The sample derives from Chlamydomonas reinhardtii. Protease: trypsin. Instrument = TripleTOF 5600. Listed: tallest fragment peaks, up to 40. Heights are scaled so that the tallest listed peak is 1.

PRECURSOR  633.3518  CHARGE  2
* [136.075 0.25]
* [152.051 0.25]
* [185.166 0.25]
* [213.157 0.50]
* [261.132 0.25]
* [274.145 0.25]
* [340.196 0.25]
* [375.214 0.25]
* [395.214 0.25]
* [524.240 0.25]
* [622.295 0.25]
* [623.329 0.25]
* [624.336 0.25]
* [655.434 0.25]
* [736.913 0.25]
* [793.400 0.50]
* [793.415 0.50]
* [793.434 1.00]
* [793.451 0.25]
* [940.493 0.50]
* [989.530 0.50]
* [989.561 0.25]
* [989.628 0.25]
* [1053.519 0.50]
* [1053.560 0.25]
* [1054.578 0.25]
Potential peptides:
1) VILM(ox)GLVEGYR, 0.90
Mods: oxidation on M4; Formula: C57H96N14O16S; Calculated mass: 1264.6849 Da; Precursor mass error: +3.2 ppm; Bonds covered: 3 of 10; Observed mass: 1264.689 Da
Ions assigned:
136.08,Imm-Y
185.17,a2+
213.16,b2+
524.24,y4+
624.34,precursor-H2O++
793.42,y7+
1053.56,y9+